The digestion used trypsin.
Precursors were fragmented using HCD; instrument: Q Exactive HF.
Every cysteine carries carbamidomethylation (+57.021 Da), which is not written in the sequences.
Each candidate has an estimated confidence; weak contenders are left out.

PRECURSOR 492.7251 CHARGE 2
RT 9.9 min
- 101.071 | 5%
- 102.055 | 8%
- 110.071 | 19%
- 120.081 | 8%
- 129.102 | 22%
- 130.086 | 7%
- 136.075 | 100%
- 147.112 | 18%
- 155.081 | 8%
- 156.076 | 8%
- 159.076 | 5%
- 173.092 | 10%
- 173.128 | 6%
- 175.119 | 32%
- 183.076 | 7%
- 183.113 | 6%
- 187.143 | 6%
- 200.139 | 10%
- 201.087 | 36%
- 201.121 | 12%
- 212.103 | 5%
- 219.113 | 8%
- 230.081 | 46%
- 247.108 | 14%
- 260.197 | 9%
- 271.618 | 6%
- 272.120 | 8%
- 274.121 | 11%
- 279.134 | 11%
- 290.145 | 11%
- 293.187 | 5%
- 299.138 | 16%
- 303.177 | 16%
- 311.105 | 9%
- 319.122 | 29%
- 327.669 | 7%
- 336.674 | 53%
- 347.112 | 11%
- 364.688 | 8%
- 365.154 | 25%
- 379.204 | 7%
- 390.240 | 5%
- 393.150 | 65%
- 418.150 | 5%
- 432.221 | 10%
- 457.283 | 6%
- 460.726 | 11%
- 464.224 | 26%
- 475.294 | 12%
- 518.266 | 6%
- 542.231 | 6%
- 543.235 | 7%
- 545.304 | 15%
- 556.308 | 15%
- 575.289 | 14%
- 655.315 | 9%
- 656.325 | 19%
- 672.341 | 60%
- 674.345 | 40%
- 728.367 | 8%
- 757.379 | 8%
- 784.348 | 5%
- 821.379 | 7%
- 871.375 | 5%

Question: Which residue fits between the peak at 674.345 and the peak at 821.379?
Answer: The spacing comes out at 147.034. That corresponds to methionine (M) with oxidation, residue mass 147.035.

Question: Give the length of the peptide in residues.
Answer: 7 residues.

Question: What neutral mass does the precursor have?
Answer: The neutral mass is 983.436 Da, from (m/z − 1.00728) × 2.

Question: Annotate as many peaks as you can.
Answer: 175.119 y1+; 303.177 y2+; 432.221 y3+; 545.304 y4+; 674.345 y5+; 821.379 y6+; 311.105 b2+; 757.379 y6-CH4SO+; 247.108 b2-CH4SO+; 460.726 p-CH4SO++; 101.071 imm(Q); 102.055 imm(E); 136.075 imm(Y)

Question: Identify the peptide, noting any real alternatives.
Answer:
1. YM(+15.99)ELEQR, probability 0.99

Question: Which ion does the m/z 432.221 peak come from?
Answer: m/z 432.221 is y3+: the last 3 residues (EQR), charge 1+.

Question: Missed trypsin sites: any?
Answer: Zero.